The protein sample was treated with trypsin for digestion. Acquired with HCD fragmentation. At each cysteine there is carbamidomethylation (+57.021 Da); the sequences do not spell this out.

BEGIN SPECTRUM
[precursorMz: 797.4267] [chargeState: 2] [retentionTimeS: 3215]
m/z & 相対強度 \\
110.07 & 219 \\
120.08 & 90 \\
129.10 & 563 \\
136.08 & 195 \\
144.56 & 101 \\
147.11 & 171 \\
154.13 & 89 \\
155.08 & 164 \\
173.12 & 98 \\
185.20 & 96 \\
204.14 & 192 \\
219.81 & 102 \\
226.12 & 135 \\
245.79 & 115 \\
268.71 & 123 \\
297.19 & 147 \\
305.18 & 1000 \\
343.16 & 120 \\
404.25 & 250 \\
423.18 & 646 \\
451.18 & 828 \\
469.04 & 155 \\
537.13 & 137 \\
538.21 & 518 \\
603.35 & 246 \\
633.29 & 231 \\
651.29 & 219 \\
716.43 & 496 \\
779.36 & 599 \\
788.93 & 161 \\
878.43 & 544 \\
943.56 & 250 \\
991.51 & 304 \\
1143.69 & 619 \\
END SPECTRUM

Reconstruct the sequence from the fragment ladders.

The neutral mass of the precursor (m/z 797.4267, 2+) is 1592.839 Da.

y-ion series, C-terminus onward, starting at 19.018 (water plus a proton):
y1 147.11: +128.09 = K
y2 204.14: +57.03 = G
y3 305.18: +101.04 = T
y4 404.25: +99.07 = V
y6 603.35: +199.10 = possibly A + Q (order not shown)
y7 716.43: +113.08 = L/I
y9 943.56: +227.13 = possibly A + R, or L/I + N, or Q + V (order not shown)
y11 1143.69: +200.13 = possibly L/I + S, or T + V (order not shown)
Last y -> MH+ (whole peptide): 450.16 = a gap that this step does not resolve

b ladder, read from the N-terminal end, beginning with a proton (1.007):
b? 451.18: +450.17 = a gap that this step does not resolve
b? 538.21: +87.03 = S
b? 651.29: +113.08 = L/I
b? 779.36: +128.07 = Q
b? 878.43: +99.07 = V
b? 991.51: +113.08 = L/I

These steps get as far as [gap 450.17]SLQVL[gap 199.10]VTGK, leaving the gaps open. Any L could be I.

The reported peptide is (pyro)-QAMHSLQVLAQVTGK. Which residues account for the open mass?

(pyro)-QAMH accounts for the 450.17 gap (calc. 450.169).
AQ accounts for the 199.10 gap (calc. 199.096).
Its calculated mass is 1592.834 Da, and the precursor gives 1592.839.

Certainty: confident, 99%
Annotation:
305.18 y3
451.18 b4
423.18 a4
1143.69 y11
779.36 b7
129.10 y1-H2O
878.43 b8
538.21 b5
716.43 y7
991.51 b9
943.56 y9
404.25 y4
603.35 y6
633.29 b6-H2O
110.07 H immonium
651.29 b6
204.14 y2
147.11 y1
155.08 a2